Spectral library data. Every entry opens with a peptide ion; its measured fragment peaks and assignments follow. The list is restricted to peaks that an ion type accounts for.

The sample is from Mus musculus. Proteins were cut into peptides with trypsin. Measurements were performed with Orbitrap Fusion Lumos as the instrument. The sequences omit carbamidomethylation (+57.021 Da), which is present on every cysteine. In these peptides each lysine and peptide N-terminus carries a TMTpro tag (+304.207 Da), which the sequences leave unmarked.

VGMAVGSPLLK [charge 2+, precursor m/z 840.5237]
BEGIN PEAKS
[305.217, 806] <whole tag>
[404.285, 955] <b1>
[451.322, 1000] <y1>
[461.307, 303] <b2>
[592.347, 507] <b3>
[663.384, 651] <b4>
[762.455, 413] <b5>
[774.544, 710] <y4>
[819.482, 218] <b6>
[906.511, 340] <b7>
[918.600, 310] <y6>
[1088.695, 149] <y8>
END PEAKS
Assignment confidence: 99%

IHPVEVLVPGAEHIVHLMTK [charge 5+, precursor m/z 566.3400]
BEGIN PEAKS
[102.055, 192] <imm E>
[110.072, 748] <imm H>
[229.119, 140] <int. VE>
[278.184, 139] <b2²⁺>
[326.173, 156] <int. PVE>
[376.246, 229] <b4²⁺>
[418.300, 339] <b1>
[440.766, 1000] <b5²⁺>
[451.325, 273] <y1>
[490.301, 722] <b6²⁺>
[492.223, 194] <int. PGAEH>
[546.844, 238] <b7²⁺>
[552.371, 420] <y2>
[555.360, 639] <b2>
[605.306, 171] <int. PGAEHI>
[683.411, 313] <y3>
[796.497, 162] <y4>
[818.966, 133] <y12²⁺>
[933.553, 134] <y5>
END PEAKS
Assignment confidence: 99%

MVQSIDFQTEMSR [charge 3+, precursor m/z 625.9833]
BEGIN PEAKS
[101.072, 257] <imm Q>
[120.081, 759] <imm F>
[175.120, 331] <y1>
[305.216, 480] <whole tag>
[436.257, 1000] <b1>
[507.338, 241] <a2>
[535.324, 824] <b2>
[663.390, 535] <b3>
[732.418, 473] <b4-H2O>
[750.417, 427] <b4>
[898.405, 302] <y7>
[1013.448, 433] <y8>
END PEAKS
Assignment confidence: 99%

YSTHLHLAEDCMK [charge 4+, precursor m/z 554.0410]
BEGIN PEAKS
[102.056, 56] <imm E>
[104.053, 314] <imm M>
[110.072, 804] <imm H>
[136.077, 51] <imm Y>
[223.156, 89] <int. HL-CO>
[251.152, 144] <int. HL>
[305.216, 130] <whole tag>
[388.208, 46] <b4-H2O²⁺>
[397.214, 236] <b4²⁺>
[451.322, 1000] <y1>
[453.756, 93] <b5²⁺>
[468.281, 77] <b1>
[522.286, 453] <b6²⁺>
[578.827, 171] <b7²⁺>
[582.363, 226] <y2>
[614.351, 63] <b8²⁺>
[638.345, 53] <b3-H2O>
[656.358, 149] <b3>
[678.869, 54] <b9²⁺>
[736.382, 125] <b10²⁺>
[765.423, 84] <a4>
[793.420, 285] <b4>
[878.505, 74] <a5>
[906.503, 325] <b5>
END PEAKS
Assignment confidence: 99%